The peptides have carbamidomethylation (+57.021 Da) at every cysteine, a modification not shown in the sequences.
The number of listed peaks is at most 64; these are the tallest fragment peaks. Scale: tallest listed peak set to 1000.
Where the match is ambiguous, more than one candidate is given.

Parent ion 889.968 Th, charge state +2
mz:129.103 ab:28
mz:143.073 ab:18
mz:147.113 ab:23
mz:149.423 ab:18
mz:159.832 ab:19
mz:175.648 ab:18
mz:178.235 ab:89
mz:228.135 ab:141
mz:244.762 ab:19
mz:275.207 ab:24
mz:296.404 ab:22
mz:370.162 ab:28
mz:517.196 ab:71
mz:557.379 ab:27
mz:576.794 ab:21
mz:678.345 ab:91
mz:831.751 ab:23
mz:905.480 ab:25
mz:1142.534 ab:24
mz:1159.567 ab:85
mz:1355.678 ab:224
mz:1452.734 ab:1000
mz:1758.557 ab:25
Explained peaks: 557.38 y5 | 1159.57 y10 | 1355.68 y12 +PV | 678.35 y12 2+ | 1452.73 y13 +P | 228.14 b2 +LN | 1142.53 y10-NH3
Hits:
  LNVPPVNDEEDVIIGR (0.90)
Molecular formula: C77H127N21O27
Theoretical neutral mass: 1777.9210 Da
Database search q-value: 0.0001
Source protein: Bumetanide-sensitive sodium-(Potassium)-chloride cotransporter (LOC113503510, A0A7E5WKW8)
Measured neutral mass: 1777.921 Da

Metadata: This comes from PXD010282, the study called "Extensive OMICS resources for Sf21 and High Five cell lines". Species listed for the study: Spodoptera frugiperda and Trichoplusia ni. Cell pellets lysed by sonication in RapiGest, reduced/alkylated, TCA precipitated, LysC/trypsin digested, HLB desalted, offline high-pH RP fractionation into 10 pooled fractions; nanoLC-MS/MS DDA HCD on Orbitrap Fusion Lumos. Sample conditions: strain: High Five; material: cells; extract: tryptic peptides, high pH reversed-phase prefractionated; method: MaxQuant Andromeda peak list, HCD FTMS. Enzyme used for proteolysis: trypsin. Multiply charged fragments may be listed at their singly charged m/z, since the data were charge-deconvoluted.